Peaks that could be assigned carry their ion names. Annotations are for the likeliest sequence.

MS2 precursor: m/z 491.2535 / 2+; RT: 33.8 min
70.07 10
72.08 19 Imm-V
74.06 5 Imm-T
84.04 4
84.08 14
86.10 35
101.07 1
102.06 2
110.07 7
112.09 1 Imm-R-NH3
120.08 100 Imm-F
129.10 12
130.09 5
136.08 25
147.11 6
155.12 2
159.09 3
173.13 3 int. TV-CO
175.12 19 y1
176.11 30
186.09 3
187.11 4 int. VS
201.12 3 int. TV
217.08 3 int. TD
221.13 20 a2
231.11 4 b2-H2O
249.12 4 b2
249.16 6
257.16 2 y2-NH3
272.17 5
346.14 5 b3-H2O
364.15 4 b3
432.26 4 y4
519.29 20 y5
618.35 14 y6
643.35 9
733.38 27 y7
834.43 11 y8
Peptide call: FTDVSGTVR, 99%
Mods: none
Monoisotopic mass: 980.4927 Da
Error: -0.3 ppm
Matched intensity: 60%
Backbone bonds with an ion: 6 of 8

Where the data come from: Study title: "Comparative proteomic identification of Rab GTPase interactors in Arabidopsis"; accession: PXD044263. The origin of the sample is Arabidopsis thaliana. Conditions of this sample: strain: Col-0; material: roots; treatment: naphthyl acetic acid; dose: 5 µM; time: 3 days after treatment (17 days growth); medium: 0.3x Murashige and Skoog, 1% sucrose, liquid; extract: anti-GFP co-immunoprecipitation of crosslinked microsomes. Cleavage enzyme: trypsin. Instrument used: Q Exactive.